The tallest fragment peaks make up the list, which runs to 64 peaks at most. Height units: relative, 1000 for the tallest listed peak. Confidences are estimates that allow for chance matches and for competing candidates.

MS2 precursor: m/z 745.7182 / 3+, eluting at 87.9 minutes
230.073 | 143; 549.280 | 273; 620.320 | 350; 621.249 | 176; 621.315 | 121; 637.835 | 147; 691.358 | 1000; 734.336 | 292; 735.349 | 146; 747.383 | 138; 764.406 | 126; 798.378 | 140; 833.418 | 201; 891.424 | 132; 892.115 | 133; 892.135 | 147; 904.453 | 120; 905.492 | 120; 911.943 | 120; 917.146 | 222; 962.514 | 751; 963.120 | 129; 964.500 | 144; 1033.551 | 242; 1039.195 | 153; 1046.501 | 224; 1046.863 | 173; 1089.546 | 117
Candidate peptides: {"NDYDLIVAGAGLAGTLAATMAAR": 0.99}
Molecular formula: C96H159N27O32S; Theoretical neutral mass: 2234.1365 Da; Error: -1.7 ppm; Backbone bonds with an ion: 11 of 22; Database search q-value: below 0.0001; Order taken from the database: N1-D2, Y3-L5, G9-L12, T15-L16, T19-R23
Peaks accounted for:
230.073 | 143 b2; 549.280 | 273 y5; 620.320 | 350 y6; 621.249 | 176 b5; 621.315 | 121 ?; 637.835 | 147 ?; 691.358 | 1000 y7; 734.336 | 292 b6; 735.349 | 146 ?; 747.383 | 138 ?; 764.406 | 126 ?; 798.378 | 140 ?; 833.418 | 201 b7; 891.424 | 132 ?; 892.115 | 133 ?; 892.135 | 147 ?; 904.453 | 120 b8; 905.492 | 120 y9; 911.943 | 120 ?; 917.146 | 222 ?; 962.514 | 751 y10; 963.120 | 129 ?; 964.500 | 144 ?; 1033.551 | 242 y11; 1039.195 | 153 ?; 1046.501 | 224 ?; 1046.863 | 173 ?; 1089.546 | 117 ?

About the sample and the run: Sample organism: Cuniculiplasma divulgatum. Conditions of this sample: strain: S5 (JCM 30642T); material: cells; medium: modified DSMZ medium 88. The proteins were cleaved with trypsin.